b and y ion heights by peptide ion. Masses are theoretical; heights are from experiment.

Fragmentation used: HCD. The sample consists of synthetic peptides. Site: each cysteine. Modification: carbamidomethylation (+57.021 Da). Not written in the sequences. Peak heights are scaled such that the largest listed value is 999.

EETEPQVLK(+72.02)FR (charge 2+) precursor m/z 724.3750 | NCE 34
(175.119,114) = y1;(259.092,117) = b2;(322.187,67) = y2;(360.140,38) = b3;(480.287,174) = y7^2;(489.183,8) = b4;(522.303,129) = y3;(635.388,232) = y4;
(734.456,186) = y5;(862.515,97) = y6;(959.567,999) = y7;(1088.610,67) = y8;(1189.658,102) = y9;(1318.700,9) = y10

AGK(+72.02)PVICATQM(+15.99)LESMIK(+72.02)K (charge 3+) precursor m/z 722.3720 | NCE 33
(129.066,61) = b2;(147.113,325) = y1;(329.182,999) = b3;(347.229,560) = y2;(426.235,45) = b4;(460.313,239) = y3;(525.303,205) = b5;(534.277,33) = y8^2;
(591.353,113) = y4;(638.387,186) = b6;(678.385,333) = y5;(807.428,308) = y6;(820.906,39) = y13^2;(920.512,206) = y7;(970.503,39) = b9;(1067.547,184) = y8;
(1195.606,63) = y9;(1296.654,55) = y10;(1367.691,63) = y11

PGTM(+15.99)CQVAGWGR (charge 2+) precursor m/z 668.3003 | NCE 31
(155.081,610) = b2;(175.119,999) = y1;(232.140,371) = y2;(256.129,365) = b3;(323.177,50) = y6^2;(403.165,149) = b4;(418.220,252) = y3;(475.241,550) = y4;
(540.739,57) = y9^2;(546.278,522) = y5;(591.263,23) = y10^2;(645.347,532) = y6;(773.405,76) = y7;(918.381,8) = b9;(1238.541,9) = y11

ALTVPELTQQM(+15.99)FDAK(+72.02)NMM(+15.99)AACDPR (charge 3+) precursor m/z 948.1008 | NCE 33
(175.119,298) = y1;(185.128,189) = b2;(272.172,999) = y2;(286.176,152) = b3

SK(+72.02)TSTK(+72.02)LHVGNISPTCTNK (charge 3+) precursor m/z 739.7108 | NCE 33
(147.113,190) = y1;(181.605,121) = y3^2;(261.156,190) = y2;(288.155,999) = b2;(362.203,141) = y3;(389.203,548) = b3;(920.451,46) = y8;(1091.515,97) = y10

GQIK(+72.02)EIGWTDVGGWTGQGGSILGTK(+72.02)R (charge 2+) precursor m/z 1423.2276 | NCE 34
(175.119,402) = y1;(186.087,683) = b2;(299.171,417) = b3;(375.235,163) = y2;(476.283,115) = y3;(499.287,244) = b4;(533.304,568) = y4;(628.330,478) = b5;
(646.388,507) = y5;(741.414,253) = b6;(759.472,138) = y6;(798.436,104) = b7;(846.504,111) = y7;(903.526,186) = y8;(960.547,454) = y9;(984.515,149) = b8;
(1088.606,138) = y10;(1145.627,495) = y11;(1246.675,595) = y12;(1432.754,153) = y13;(1489.776,226) = y14;(1546.797,999) = y15;(1645.866,344) = y16;(1760.893,211) = y17;
(1861.940,400) = y18

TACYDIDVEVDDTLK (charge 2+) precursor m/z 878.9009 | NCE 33
(147.113,301) = y1;(173.092,185) = b2;(260.197,103) = y2;(333.123,399) = b3;(361.245,243) = y3;(476.271,238) = y4;(496.186,51) = b4;(591.298,407) = y5;
(611.213,114) = b5;(690.367,241) = y6;(819.409,471) = y7;(918.478,368) = y8;(1033.505,999) = y9;(1146.589,388) = y10;(1261.616,729) = y11;(1424.679,425) = y12;
(1584.710,67) = y13

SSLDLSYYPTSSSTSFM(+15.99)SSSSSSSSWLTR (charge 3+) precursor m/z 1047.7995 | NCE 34
(175.119,999) = y1;(276.167,163) = y2;(923.458,308) = y8;(1010.490,396) = y9;(1097.522,258) = y10;(1271.586,408) = y12

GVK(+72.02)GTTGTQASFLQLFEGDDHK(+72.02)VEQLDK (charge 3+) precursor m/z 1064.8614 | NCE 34
(147.113,518) = y1;(157.097,364) = b2;(258.145,861) = b5^2;(262.140,694) = y2;(357.213,999) = b3;(375.224,373) = y3;(414.235,129) = b4;(503.282,399) = y4;
(632.325,756) = y5;(731.393,559) = y6;(816.381,200) = y13^2;(931.509,741) = y7;(1068.568,774) = y8;(1183.595,491) = y9;(1355.644,569) = y11;(1484.686,463) = y12;
(1631.755,774) = y13;(1744.839,364) = y14;(1872.897,164) = y15

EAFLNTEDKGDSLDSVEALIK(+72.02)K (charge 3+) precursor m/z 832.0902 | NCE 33
(147.113,205) = y1;(201.087,745) = b2;(347.229,999) = y2;(348.155,492) = b3;(460.313,432) = y3;(573.397,264) = y4;(644.434,423) = y5;(773.477,587) = y6;
(787.935,45) = y14^2;(845.449,55) = y15^2;(872.545,157) = y7;(959.577,266) = y8;(1017.516,192) = y18^2;(1074.057,153) = y19^2;(1074.604,340) = y9;(1174.579,43) = b21^2;
(1187.688,60) = y10;(1446.769,102) = y13

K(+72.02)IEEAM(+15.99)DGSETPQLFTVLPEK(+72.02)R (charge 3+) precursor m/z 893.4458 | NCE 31
(175.119,228) = y1;(222.129,11) = b3^2;(301.169,85) = y4^2;(314.207,147) = b2;(357.711,16) = y5^2;(375.235,172) = y2;(395.686,26) = b6^2;(481.710,64) = b8^2;
(504.278,99) = y3;(525.226,17) = b9^2;(531.303,29) = y8^2;(572.293,68) = b4;(601.330,999) = y4;(640.272,5) = b11^2;(643.330,32) = b5;(688.798,10) = b12^2;
(700.401,171) = y11^2;(714.414,417) = y5;(790.365,39) = b6;(809.369,44) = b14^2;(813.483,229) = y6;(887.473,44) = y15^2;(905.392,80) = b7;(914.531,328) = y7;
(933.427,30) = b16^2;(962.414,70) = b8;(1018.504,3) = y17^2;(1049.446,29) = b9;(1054.022,17) = y18^2;(1061.599,467) = y8;(1174.683,74) = y9;(1178.488,47) = b10;
(1239.607,7) = y21^2;(1279.536,110) = b11;(1399.794,81) = y11;(1504.647,22) = b13;(1617.731,5) = b14

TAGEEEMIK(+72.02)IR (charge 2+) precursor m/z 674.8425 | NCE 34
(173.092,492) = b2;(175.119,418) = y1;(230.114,241) = b3;(288.203,266) = y2;(359.156,111) = b4;(488.199,32) = b5;(488.319,515) = y3;(601.403,450) = y4;
(617.241,25) = b6;(624.319,16) = y10^2;(732.444,575) = y5;(861.486,623) = y6;(990.529,706) = y7;(1119.571,163) = y8;(1176.593,999) = y9;(1247.630,61) = y10

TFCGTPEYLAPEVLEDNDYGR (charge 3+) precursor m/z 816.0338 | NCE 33
(175.119,148) = y1;(232.140,92) = y2;(249.123,88) = b2;(395.204,341) = y3;(409.154,22) = b3;(466.175,42) = b4;(491.217,28) = y8^2;(510.231,44) = y4;
(567.223,96) = b5;(624.274,331) = y5;(653.799,203) = y11^2;(689.318,27) = y12^2;(739.301,416) = y6;(793.319,189) = b7;(868.343,601) = y7;(956.382,194) = b8;
(981.427,607) = y8;(1069.466,48) = b9;(1080.496,435) = y9;(1140.503,57) = b10;(1209.538,138) = y10;(1306.591,999) = y11;(1377.628,135) = y12;(1490.712,33) = y13

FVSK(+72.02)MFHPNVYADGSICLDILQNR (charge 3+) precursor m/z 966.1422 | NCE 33
(175.119,489) = y1;(247.144,573) = b2;(289.162,254) = y2;(417.220,527) = y3;(530.305,866) = y4;(534.292,164) = b4;(643.389,802) = y5;(758.416,870) = y6;
(871.500,999) = y7;(949.460,400) = b7;(1043.013,438) = y18^2;(1259.624,250) = b10;(1288.668,515) = y11;(1422.688,156) = b11